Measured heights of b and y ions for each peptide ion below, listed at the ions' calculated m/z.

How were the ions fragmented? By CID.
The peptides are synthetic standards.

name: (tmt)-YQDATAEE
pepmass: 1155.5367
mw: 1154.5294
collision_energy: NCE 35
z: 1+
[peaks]
393.234 = 6.0 (b1)
521.292 = 14.0 (b2)
635.252 = 1.0 (y6)
636.319 = 100.0 (b3)
707.356 = 31.0 (b4)
763.310 = 2.0 (y7)
808.404 = 47.0 (b5)
879.441 = 48.0 (b6)
1008.484 = 92.0 (b7)

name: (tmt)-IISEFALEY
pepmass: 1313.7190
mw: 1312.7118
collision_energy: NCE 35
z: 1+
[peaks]
456.338 = 9.0 (b2)
543.370 = 7.0 (b3)
672.413 = 30.0 (b4)
819.481 = 45.0 (b5)
890.518 = 85.0 (b6)
1003.603 = 77.0 (b7)
1132.645 = 100.0 (b8)

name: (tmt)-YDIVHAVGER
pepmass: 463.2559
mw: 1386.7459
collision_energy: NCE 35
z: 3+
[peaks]
175.119 = 29.0 (y1)
181.095 = 1.0 (y3(2+))
230.629 = 21.0 (y4(2+))
266.148 = 1.0 (y5(2+))
304.162 = 6.0 (y2)
334.677 = 54.0 (y6(2+))
361.183 = 21.0 (y3)
384.212 = 5.0 (y7(2+))
393.234 = 3.0 (b1)
429.240 = 100.0 (b5(2+))
440.754 = 28.0 (y8(2+))
498.267 = 4.0 (y9(2+))
508.260 = 38.0 (b2)
514.292 = 12.0 (b7(2+))
531.289 = 76.0 (y5)
542.803 = 16.0 (b8(2+))
607.324 = 43.0 (b9(2+))
621.345 = 29.0 (b3)
668.347 = 22.0 (y6)
720.413 = 83.0 (b4)
767.416 = 2.0 (y7)
857.472 = 1.0 (b5)

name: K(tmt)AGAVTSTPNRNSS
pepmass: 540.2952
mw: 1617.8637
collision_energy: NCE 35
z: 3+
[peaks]
328.718 = 15.6 (b5(2+))
337.664 = 15.6 (y6(2+))
379.242 = 21.9 (b6(2+))
388.188 = 6.2 (y7(2+))
422.758 = 15.6 (b7(2+))
431.704 = 6.2 (y8(2+))
463.226 = 15.6 (y4)
473.282 = 78.1 (b8(2+))
482.228 = 12.5 (y9(2+))
486.324 = 6.2 (b3)
521.808 = 34.4 (b9(2+))
531.762 = 21.9 (y10(2+))
557.361 = 12.5 (b4)
577.269 = 3.1 (y5)
656.429 = 25.0 (b5)
656.880 = 25.0 (b11(2+))
674.322 = 100.0 (y6)
713.902 = 12.5 (b12(2+))
757.477 = 15.6 (b6)
775.369 = 15.6 (y7)
844.509 = 6.2 (b7)
862.401 = 15.6 (y8)
945.557 = 6.2 (b8)
963.449 = 9.4 (y9)

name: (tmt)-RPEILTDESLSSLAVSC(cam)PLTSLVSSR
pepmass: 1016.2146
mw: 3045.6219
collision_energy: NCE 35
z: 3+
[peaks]
349.183 = 2.0 (y3)
386.271 = 1.0 (b1)
448.251 = 2.0 (y4)
470.295 = 1.0 (b6(2+))
480.280 = 1.0 (y9(2+))
527.808 = 13.0 (b7(2+))
560.295 = 2.0 (y10(2+))
561.336 = 3.0 (y5)
592.330 = 3.0 (b8(2+))
612.367 = 1.0 (b3)
635.846 = 2.0 (b9(2+))
648.367 = 6.0 (y6)
688.864 = 1.0 (y13(2+))
692.388 = 6.0 (b10(2+))
725.451 = 2.0 (b4)
735.904 = 10.0 (b11(2+))
749.415 = 6.0 (y7)
779.420 = 17.0 (b12(2+))
835.962 = 30.0 (b13(2+))
838.535 = 3.0 (b5)
862.499 = 6.0 (y8)
871.480 = 100.0 (b14(2+))
921.015 = 73.0 (b15(2+))
939.582 = 2.0 (b6)
959.552 = 51.0 (y9)
964.531 = 33.0 (b16(2+))
997.017 = 2.0 (y19(2+))
1044.546 = 13.0 (b17(2+))
1054.609 = 5.0 (b7)
1119.583 = 25.0 (y10)
1149.614 = 5.0 (b19(2+))
1183.652 = 2.0 (b8)
1200.138 = 5.0 (b20(2+))
1206.615 = 49.0 (y11)
1270.684 = 2.0 (b9)
1300.196 = 4.0 (b22(2+))
1305.683 = 22.0 (y12)
1349.730 = 12.0 (b23(2+))
1376.720 = 21.0 (y13)
1383.768 = 2.0 (b10)
1393.246 = 2.0 (b24(2+))
1470.800 = 1.0 (b11)
1489.804 = 2.0 (y14)
1557.832 = 2.0 (b12)
1576.836 = 2.0 (y15)
1663.868 = 2.0 (y16)
1670.916 = 2.0 (b13)
1741.953 = 2.0 (b14)
1841.022 = 2.0 (b15)

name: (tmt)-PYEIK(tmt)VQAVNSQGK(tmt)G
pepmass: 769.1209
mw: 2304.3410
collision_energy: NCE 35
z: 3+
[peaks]
433.297 = 13.7 (y2)
459.764 = 2.0 (y7(2+))
490.319 = 23.5 (y3)
545.339 = 27.4 (b5(2+))
559.312 = 3.9 (y9(2+))
594.873 = 19.6 (b6(2+))
608.846 = 19.6 (y10(2+))
618.377 = 13.7 (y4)
619.329 = 27.4 (b3)
658.903 = 80.4 (b7(2+))
694.421 = 96.1 (b8(2+))
705.409 = 37.3 (y5)
732.413 = 45.1 (b4)
743.955 = 100.0 (b9(2+))
787.475 = 15.7 (y11(2+))
800.977 = 25.5 (b10(2+))
819.452 = 39.2 (y6)
844.017 = 19.6 (y12(2+))
844.493 = 33.3 (b11(2+))
908.538 = 23.5 (y13(2+))
918.521 = 23.5 (y7)
937.033 = 15.7 (b13(2+))
989.558 = 25.5 (y8)
1089.671 = 3.9 (b5)
1117.616 = 13.7 (y9)
1188.739 = 2.0 (b6)
1216.685 = 5.9 (y10)
1316.798 = 2.0 (b7)
1387.835 = 2.0 (b8)
1486.903 = 2.0 (b9)

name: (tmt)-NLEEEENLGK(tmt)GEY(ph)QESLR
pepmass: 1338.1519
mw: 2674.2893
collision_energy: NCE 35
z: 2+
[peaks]
375.235 = 5.0 (y3)
457.297 = 21.0 (b2)
586.340 = 50.0 (b3)
632.336 = 8.0 (y5)
715.382 = 63.0 (b4)
738.358 = 1.0 (y10(2+))
794.900 = 15.0 (y11(2+))
844.425 = 72.0 (b5)
851.922 = 6.0 (y12(2+))
875.366 = 41.0 (y6)
900.973 = 6.0 (b12(2+))
916.443 = 2.0 (y13(2+))
973.468 = 88.0 (b6)
980.964 = 2.0 (y14(2+))
1004.408 = 30.0 (y7)
1022.487 = 24.0 (b13(2+))
1045.486 = 8.0 (y15(2+))
1061.430 = 100.0 (y8)
1086.517 = 11.0 (b14(2+))
1087.510 = 79.0 (b7)
1110.007 = 17.0 (y16(2+))
1151.038 = 5.0 (b15(2+))
1166.549 = 19.0 (y17(2+))
1194.554 = 7.0 (b16(2+))
1200.595 = 75.0 (b8)
1251.096 = 48.0 (b17(2+))
1257.616 = 67.0 (b9)
1418.688 = 21.0 (y9)
1475.709 = 76.0 (y10)
1588.793 = 30.0 (y11)
1614.874 = 71.0 (b10)
1671.895 = 17.0 (b11)
1702.836 = 36.0 (y12)
1800.938 = 36.0 (b12)
1831.879 = 12.0 (y13)
1960.922 = 9.0 (y14)

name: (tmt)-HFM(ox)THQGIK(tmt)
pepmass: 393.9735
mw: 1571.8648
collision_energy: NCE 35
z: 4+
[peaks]
184.118 = 2.9 (b1(2+))
245.184 = 4.3 (y2(2+))
257.652 = 4.3 (b2(2+))
273.694 = 1.4 (y3(2+))
300.485 = 4.3 (b5(3+))
304.854 = 1.4 (y6(3+))
331.170 = 5.8 (b3(2+))
337.724 = 14.5 (y4(2+))
343.171 = 43.5 (b6(3+))
362.178 = 68.1 (b7(3+))
367.229 = 24.6 (b1)
376.276 = 100.0 (y1)
381.694 = 17.4 (b4(2+))
399.873 = 2.9 (b8(3+))
402.888 = 15.9 (y8(3+))
406.253 = 5.8 (y5(2+))
450.223 = 39.1 (b5(2+))
456.777 = 8.7 (y6(2+))
489.360 = 15.9 (y2)
514.298 = 10.1 (b2)
530.295 = 5.8 (y7(2+))
542.763 = 47.8 (b7(2+))
546.381 = 23.2 (y3)
603.829 = 2.9 (y8(2+))
661.333 = 1.4 (b3)
762.381 = 2.9 (b4)

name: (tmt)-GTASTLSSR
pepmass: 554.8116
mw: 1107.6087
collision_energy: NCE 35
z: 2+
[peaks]
175.119 = 38.2 (y1)
262.151 = 7.4 (y2)
287.192 = 19.1 (b1)
325.677 = 1.5 (y6(2+))
349.183 = 8.8 (y3)
361.196 = 2.9 (y7(2+))
388.239 = 27.9 (b2)
411.719 = 4.4 (y8(2+))
459.276 = 26.5 (b3)
462.267 = 14.7 (y4)
563.315 = 8.8 (y5)
647.356 = 82.4 (b5)
650.347 = 22.1 (y6)
721.384 = 47.1 (y7)
760.440 = 100.0 (b6)
822.432 = 25.0 (y8)
847.472 = 69.1 (b7)
934.504 = 55.9 (b8)

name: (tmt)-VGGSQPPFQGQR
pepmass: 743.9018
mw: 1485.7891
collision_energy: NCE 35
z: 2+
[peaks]
303.178 = 1.0 (y2)
329.239 = 20.0 (b1)
360.199 = 6.0 (y3)
386.260 = 7.0 (b2)
415.219 = 2.0 (y7(2+))
443.282 = 7.0 (b3)
488.258 = 4.0 (y4)
530.314 = 19.0 (b4)
635.326 = 3.0 (y5)
658.372 = 100.0 (b5)
732.379 = 9.0 (y6)
755.425 = 3.0 (b6)
829.432 = 84.0 (y7)
957.490 = 7.0 (y8)
999.546 = 8.0 (b8)
1044.522 = 5.0 (y9)
1101.544 = 9.0 (y10)
1127.605 = 11.0 (b9)
1158.565 = 46.0 (y11)
1184.626 = 3.0 (b10)
1312.685 = 9.0 (b11)

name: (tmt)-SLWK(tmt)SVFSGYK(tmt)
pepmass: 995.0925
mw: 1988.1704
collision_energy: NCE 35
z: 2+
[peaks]
317.202 = 12.0 (b1)
376.276 = 49.0 (y1)
430.286 = 21.0 (b2)
530.831 = 2.0 (b5(2+))
539.339 = 19.0 (y2)
580.366 = 11.0 (b6(2+))
596.361 = 41.0 (y3)
616.366 = 28.0 (b3)
653.900 = 10.0 (b7(2+))
683.393 = 72.0 (y4)
687.413 = 19.0 (y8(2+))
697.416 = 8.0 (b8(2+))
725.927 = 10.0 (b9(2+))
780.453 = 45.0 (y9(2+))
807.458 = 15.0 (b10(2+))
830.461 = 97.0 (y5)
836.995 = 49.0 (y10(2+))
929.529 = 40.0 (y6)
973.624 = 78.0 (b4)
1016.561 = 100.0 (y7)
1060.656 = 42.0 (b5)
1159.724 = 57.0 (b6)
1306.792 = 76.0 (b7)
1373.819 = 65.0 (y8)
1393.824 = 33.0 (b8)
1450.846 = 17.0 (b9)
1559.899 = 36.0 (y9)
1613.909 = 47.0 (b10)
1672.983 = 10.0 (y10)

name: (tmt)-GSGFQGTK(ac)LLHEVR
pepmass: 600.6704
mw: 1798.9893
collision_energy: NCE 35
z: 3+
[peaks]
175.119 = 2.0 (y1)
270.648 = 9.0 (y4(2+))
274.187 = 31.0 (y2)
287.192 = 1.0 (b1)
327.190 = 7.0 (y5(2+))
374.224 = 2.0 (b2)
383.732 = 5.0 (y6(2+))
403.230 = 21.0 (y3)
431.245 = 8.0 (b3)
468.785 = 14.0 (y7(2+))
517.777 = 10.0 (b8(2+))
519.309 = 14.0 (y8(2+))
540.289 = 49.0 (y4)
547.819 = 12.0 (y9(2+))
574.319 = 12.0 (b9(2+))
578.314 = 44.0 (b4)
630.861 = 5.0 (b10(2+))
653.373 = 40.0 (y5)
685.383 = 10.0 (y11(2+))
699.391 = 26.0 (b11(2+))
706.372 = 19.0 (b5)
713.894 = 1.0 (y12(2+))
757.410 = 2.0 (y13(2+))
763.912 = 100.0 (b12(2+))
766.457 = 36.0 (y6)
813.446 = 26.0 (b13(2+))
864.441 = 19.0 (b7)
936.562 = 11.0 (y7)
1034.547 = 9.0 (b8)
1037.610 = 3.0 (y8)
1094.632 = 5.0 (y9)
1147.631 = 8.0 (b9)

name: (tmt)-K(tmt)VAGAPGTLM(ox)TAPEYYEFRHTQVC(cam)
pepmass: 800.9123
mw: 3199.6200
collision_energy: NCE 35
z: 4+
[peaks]
278.117 = 7.4 (y2)
294.218 = 3.7 (b1(2+))
343.752 = 7.4 (b2(2+))
379.270 = 7.4 (b3(2+))
406.175 = 3.7 (y3)
407.781 = 14.8 (b4(2+))
443.300 = 37.0 (b5(2+))
468.212 = 3.7 (y10(3+))
474.229 = 18.5 (y7(2+))
491.826 = 3.7 (b6(2+))
507.223 = 3.7 (y4)
511.226 = 3.7 (y11(3+))
520.337 = 18.5 (b7(2+))
543.577 = 3.7 (y12(3+))
570.861 = 62.9 (b8(2+))
587.428 = 11.1 (b1)
620.282 = 11.1 (y9(2+))
627.403 = 100.0 (b9(2+))
644.282 = 18.5 (y5)
649.950 = 3.7 (y15(3+))
686.497 = 14.8 (b2)
687.645 = 14.8 (y16(3+))
700.920 = 33.3 (b10(2+))
701.814 = 37.0 (y10(2+))
721.328 = 18.5 (y17(3+))
740.335 = 59.3 (y18(3+))
751.444 = 77.8 (b11(2+))
757.534 = 40.7 (b3)
766.335 = 18.5 (y11(2+))
772.686 = 51.9 (y19(3+))
786.963 = 66.7 (b12(2+))
814.555 = 37.0 (b4)
850.380 = 11.1 (y13(2+))
853.122 = 25.9 (b19(3+))
872.074 = 7.4 (y23(3+))
885.592 = 29.6 (b5)
898.809 = 29.6 (b20(3+))
900.010 = 29.6 (b14(2+))
900.904 = 18.5 (y14(2+))
932.491 = 25.9 (b21(3+))
947.452 = 18.5 (y7)
974.422 = 7.4 (y15(2+))
975.177 = 22.2 (b22(3+))
981.542 = 11.1 (b15(2+))
982.645 = 3.7 (b6)
1008.200 = 25.9 (b23(3+))
1030.964 = 3.7 (y16(2+))
1039.666 = 3.7 (b7)
1063.074 = 7.4 (b16(2+))
1076.494 = 18.5 (y8)
1081.488 = 7.4 (y17(2+))
1127.595 = 11.1 (b17(2+))
1140.714 = 3.7 (b8)
1158.525 = 14.8 (y19(2+))
1239.557 = 14.8 (y9)
1258.073 = 3.7 (y22(2+))
1307.607 = 3.7 (y23(2+))
1402.621 = 7.4 (y10)
1628.716 = 33.3 (y12)

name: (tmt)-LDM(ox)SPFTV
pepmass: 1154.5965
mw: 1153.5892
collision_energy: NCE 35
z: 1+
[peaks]
343.254 = 9.0 (b1)
458.281 = 100.0 (b2)
463.255 = 4.0 (y4)
550.287 = 3.0 (y5)
605.317 = 23.0 (b3)
692.349 = 69.0 (b4)
697.323 = 2.0 (y6)
789.401 = 4.0 (b5)
812.349 = 10.0 (y7)
936.470 = 43.0 (b6)
1037.517 = 77.0 (b7)